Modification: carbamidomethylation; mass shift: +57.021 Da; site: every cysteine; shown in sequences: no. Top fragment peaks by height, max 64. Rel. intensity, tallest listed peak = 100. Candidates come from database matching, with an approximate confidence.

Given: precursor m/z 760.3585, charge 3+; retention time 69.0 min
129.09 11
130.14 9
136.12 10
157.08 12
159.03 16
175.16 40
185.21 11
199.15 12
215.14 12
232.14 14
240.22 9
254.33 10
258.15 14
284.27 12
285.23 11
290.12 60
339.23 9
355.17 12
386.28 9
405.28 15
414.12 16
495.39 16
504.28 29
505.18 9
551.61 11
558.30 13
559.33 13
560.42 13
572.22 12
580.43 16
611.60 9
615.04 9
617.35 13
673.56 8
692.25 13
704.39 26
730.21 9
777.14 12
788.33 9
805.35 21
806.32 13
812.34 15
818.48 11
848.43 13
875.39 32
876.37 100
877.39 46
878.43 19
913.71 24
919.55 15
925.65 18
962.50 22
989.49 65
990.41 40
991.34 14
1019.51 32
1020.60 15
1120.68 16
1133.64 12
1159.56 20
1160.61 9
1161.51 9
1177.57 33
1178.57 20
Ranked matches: {"M(+15.99)EHYDLAIIGTGSGNSIVDDR": "firm, 99%"}
Calculated mass: 2278.0536 Da | Precursor mass error: +0.0 ppm | From protein: Pyridine nucleotide-disulfide oxidoreductase dimerization region (gorA, I7G0D4) | Taxon: Mycolicibacterium smegmatis
Peak labels:
136.12 → Imm-Y
175.16 → y1
290.12 → y2
386.28 → a3
405.28 → y3
414.12 → b3
495.39 → b8^2
504.28 → y4
505.18 → y4 M+1
580.43 → b10^2 or y12-H2O^2
617.35 → y5
692.25 → b5
704.39 → y6
788.33 → b15^2 or b6-NH3
805.35 → b6
806.32 → b6 M+1
818.48 → y7
848.43 → a7
875.39 → y8
876.37 → b7
877.39 → b7 M+1
962.50 → y9
989.49 → b8
990.41 → b8 M+1
1019.51 → y10
1020.60 → y10 M+1
1120.68 → y11
1159.56 → b10
1160.61 → b10 M+1
1177.57 → y12
1178.57 → y12 M+1

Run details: The sample was taken from Mycolicibacterium smegmatis. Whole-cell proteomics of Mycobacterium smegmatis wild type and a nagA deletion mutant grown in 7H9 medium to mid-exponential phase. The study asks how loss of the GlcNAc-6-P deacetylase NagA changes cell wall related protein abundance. Conditions of this sample: material: whole cells; medium: Middlebrook 7H9; time: mid-exponential phase (OD600 0.8); genotype: wild type. Cleavage enzyme: trypsin. Instrument: Orbitrap Fusion. Fragments were measured at unit resolution, so match them within 0.5 m/z.